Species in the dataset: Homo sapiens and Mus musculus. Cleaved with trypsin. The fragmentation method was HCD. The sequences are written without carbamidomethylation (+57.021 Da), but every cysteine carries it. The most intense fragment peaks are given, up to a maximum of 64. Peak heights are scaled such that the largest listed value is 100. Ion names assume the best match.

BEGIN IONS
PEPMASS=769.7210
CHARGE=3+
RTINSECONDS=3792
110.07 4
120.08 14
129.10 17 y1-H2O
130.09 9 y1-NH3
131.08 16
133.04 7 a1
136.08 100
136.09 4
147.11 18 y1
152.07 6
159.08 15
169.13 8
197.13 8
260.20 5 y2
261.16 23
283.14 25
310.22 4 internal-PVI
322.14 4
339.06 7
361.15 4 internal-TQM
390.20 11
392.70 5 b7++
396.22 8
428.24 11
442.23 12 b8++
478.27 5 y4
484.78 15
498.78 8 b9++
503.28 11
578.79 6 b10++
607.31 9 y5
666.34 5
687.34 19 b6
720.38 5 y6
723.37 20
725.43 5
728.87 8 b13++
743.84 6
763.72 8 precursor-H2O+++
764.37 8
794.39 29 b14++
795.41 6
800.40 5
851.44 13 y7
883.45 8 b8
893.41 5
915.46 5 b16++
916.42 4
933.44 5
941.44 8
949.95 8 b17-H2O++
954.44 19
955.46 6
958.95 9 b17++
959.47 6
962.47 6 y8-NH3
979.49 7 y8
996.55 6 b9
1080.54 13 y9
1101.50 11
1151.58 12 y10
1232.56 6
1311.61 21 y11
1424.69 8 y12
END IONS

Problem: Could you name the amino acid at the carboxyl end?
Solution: K = lysine.

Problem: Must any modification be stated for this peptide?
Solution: No modification to report.

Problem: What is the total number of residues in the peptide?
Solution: Residue count: 20.

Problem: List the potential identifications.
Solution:
1. CNRAGKPVICATQMLESMIK	0.99